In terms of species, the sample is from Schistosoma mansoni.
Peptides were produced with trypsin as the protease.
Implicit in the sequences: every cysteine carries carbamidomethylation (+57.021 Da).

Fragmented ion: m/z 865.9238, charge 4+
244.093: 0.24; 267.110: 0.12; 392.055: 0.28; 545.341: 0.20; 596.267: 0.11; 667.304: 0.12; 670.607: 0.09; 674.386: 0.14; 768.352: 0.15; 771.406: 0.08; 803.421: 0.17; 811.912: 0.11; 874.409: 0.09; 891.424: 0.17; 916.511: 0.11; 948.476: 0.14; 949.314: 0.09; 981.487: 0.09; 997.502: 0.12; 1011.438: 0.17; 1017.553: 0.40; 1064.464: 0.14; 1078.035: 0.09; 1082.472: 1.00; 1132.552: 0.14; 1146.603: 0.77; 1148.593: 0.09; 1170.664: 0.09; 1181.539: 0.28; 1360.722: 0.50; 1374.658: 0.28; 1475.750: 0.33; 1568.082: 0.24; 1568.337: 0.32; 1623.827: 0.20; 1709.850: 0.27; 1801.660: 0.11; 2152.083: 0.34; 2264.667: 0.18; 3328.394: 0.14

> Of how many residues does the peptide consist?
A total of 31 residues.

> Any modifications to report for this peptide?
None.

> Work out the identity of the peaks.
m/z 545.341: y4
m/z 674.386: y5
m/z 803.421: y6
m/z 916.511: y7
m/z 1017.553: y8
m/z 1146.603: y9
m/z 1360.722: y11
m/z 1475.750: y12
m/z 811.912: y13 2+
m/z 1709.850: y14
m/z 997.502: y17 2+
m/z 2152.083: y19
m/z 267.110: b2
m/z 596.267: b5
m/z 667.304: b6
m/z 768.352: b7
m/z 1011.438: b9
m/z 1082.472: b10
m/z 1181.539: b11
m/z 1064.464: b10-H2O
m/z 244.093: internal-DQ

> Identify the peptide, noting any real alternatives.
- EHSLEATDQAVQSAVGQSFDTLETLEELREK | 98%

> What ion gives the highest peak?
m/z: 1082.472 | Ion: b10 | Description: the first 10 residues (EHSLEATDQA), charge 1+

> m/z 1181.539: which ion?
At m/z 1181.539 the ion is b11, which denotes the first 11 residues (EHSLEATDQAV), charge 1+.

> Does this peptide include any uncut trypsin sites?
1: after R29.

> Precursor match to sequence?
Compared with the calculated m/z (865.9233), the error amounts to +0.6 ppm.